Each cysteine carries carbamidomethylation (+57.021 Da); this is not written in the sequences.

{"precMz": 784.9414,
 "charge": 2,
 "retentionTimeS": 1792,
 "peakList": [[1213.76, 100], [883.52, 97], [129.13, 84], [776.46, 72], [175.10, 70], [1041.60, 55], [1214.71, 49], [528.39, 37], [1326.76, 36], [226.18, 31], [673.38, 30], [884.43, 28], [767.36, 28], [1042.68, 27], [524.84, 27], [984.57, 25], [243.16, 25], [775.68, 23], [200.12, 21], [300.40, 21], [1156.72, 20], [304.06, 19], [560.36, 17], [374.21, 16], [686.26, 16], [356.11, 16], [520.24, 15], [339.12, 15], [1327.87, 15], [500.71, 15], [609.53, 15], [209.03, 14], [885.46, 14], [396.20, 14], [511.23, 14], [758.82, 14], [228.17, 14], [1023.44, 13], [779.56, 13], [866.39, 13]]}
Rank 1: KNIGDGTPLGLEAKR [almost certain]
Formula: C67H117N21O22 | Intensity explained: 62% | Cleavages seen: 9 of 14 | Source protein: Adenylate kinase (adk, A0QSH8) | Measured neutral mass: 1567.868 Da
Explained peaks:
175.10,y1
226.18,b2-NH3
243.16,b2
339.12,b3-NH3
356.11,b3
374.21,y3
396.20,b4-NH3
511.23,b5-NH3
528.39,b5
673.38,y6
686.26,b7
883.52,y8
884.43,y8 M+1
984.57,y9
1041.60,y10
1042.68,y10 M+1
1156.72,y11
1213.76,y12
1214.71,y12 M+1
1326.76,y13
1327.87,y13 M+1

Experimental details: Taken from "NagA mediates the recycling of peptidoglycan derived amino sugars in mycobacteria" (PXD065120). Taxonomy: Mycolicibacterium smegmatis. Digest: trypsin. Acquisition was done on Orbitrap Fusion. Fragment tolerance: 0.5 m/z.